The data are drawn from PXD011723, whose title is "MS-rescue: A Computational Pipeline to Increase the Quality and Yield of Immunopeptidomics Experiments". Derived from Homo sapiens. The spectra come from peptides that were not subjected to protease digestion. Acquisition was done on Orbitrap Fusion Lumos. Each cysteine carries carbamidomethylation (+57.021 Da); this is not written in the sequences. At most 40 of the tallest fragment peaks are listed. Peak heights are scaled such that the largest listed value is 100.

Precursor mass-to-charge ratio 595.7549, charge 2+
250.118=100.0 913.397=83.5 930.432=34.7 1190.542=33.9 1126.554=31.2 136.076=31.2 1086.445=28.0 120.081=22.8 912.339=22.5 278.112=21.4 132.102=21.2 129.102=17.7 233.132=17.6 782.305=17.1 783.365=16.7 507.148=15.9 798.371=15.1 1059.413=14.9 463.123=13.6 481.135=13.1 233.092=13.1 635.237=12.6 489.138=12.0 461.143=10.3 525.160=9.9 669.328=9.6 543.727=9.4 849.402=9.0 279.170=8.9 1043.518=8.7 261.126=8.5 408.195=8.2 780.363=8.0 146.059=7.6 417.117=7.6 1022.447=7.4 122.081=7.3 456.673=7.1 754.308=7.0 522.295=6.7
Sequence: NYDEM[Oxidation]KDFI (confidence 0.75); NYDEM[Oxidation]KDFL (confidence 0.20)
Leucine and isoleucine cannot be told apart here.
Measured neutral mass: 1189.495 Da
Fragment annotation (best match):
120.081 imm F
132.102 y1
136.076 imm Y
250.118 a2
278.112 b2
279.170 y2
456.673 b7++
522.295 y4
669.328 y5
780.363 y6-H2O
798.371 y6
849.402 y7-CH4SO
912.339 b7
913.397 y7
1059.413 b8